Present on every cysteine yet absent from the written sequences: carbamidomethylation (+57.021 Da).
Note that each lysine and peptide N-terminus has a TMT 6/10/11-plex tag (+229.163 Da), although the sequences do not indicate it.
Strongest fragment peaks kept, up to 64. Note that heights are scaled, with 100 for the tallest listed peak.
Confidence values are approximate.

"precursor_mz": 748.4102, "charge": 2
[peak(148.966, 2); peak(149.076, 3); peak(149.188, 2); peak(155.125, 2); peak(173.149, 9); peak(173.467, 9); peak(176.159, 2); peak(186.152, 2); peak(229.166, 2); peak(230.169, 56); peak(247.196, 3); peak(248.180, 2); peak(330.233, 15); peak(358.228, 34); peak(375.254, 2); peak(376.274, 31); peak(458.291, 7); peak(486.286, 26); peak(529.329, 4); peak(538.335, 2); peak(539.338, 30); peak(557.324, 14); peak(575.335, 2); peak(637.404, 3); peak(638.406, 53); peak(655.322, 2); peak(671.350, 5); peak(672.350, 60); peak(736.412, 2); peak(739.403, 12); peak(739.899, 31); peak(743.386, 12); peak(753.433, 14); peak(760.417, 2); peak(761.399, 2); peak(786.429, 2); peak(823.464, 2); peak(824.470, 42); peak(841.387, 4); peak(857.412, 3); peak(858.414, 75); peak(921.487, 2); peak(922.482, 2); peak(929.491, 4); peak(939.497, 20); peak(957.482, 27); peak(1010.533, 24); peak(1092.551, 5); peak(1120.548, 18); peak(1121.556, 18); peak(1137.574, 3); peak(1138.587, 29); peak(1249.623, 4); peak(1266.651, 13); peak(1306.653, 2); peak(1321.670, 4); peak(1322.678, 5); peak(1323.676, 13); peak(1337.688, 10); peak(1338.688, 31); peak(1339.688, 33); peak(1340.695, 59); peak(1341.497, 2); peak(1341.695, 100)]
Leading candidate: QQADADVYK 99%
Modified residues: only the fixed ones | Chemical formula: C60[13C]8H108N14[15N]2O21 | Calculated monoisotopic mass: 1494.8084 Da | Explained intensity: 66% | Protein match: Band 7 domain-containing protein (CTHT_0019930, G0S372) | Protein positions: 409-417
Identified fragments: 858.414 -> b6; 672.350 -> b4; 230.169 -> cleaved tag; 638.406 -> y3; 824.470 -> y5; 358.228 -> b1; 739.899 -> precursor-NH3 2+; 376.274 -> y1; 539.338 -> y2; 1138.587 -> y8; 957.482 -> b7; 486.286 -> b2; 1010.533 -> y7; 939.497 -> y6; 1121.556 -> y8-NH3; 1120.548 -> b8; 330.233 -> a1; 557.324 -> b3; 753.433 -> y4; 739.403 -> precursor-H2O 2+; 743.386 -> b5; 458.291 -> a2; 1092.551 -> a8; 929.491 -> a7; 841.387 -> b6-NH3; 529.329 -> a3; 655.322 -> b4-NH3; 736.412 -> y4-NH3; 922.482 -> y6-H2O iso1; 921.487 -> y6-H2O

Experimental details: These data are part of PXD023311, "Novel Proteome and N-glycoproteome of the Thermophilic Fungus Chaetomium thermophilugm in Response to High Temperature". Organism of origin: Thermochaetoides thermophila. Recorded for this sample: strain: CGMCC 3.17990; material: mycelium; medium: CCM medium; time: 3 days growth; temperature: 30, 50 and 55 °C mixed in one TMT set; fraction: 6. Protease for the digest: trypsin. Spectra were acquired by HCD fragmentation; the instrument was Q Exactive Plus.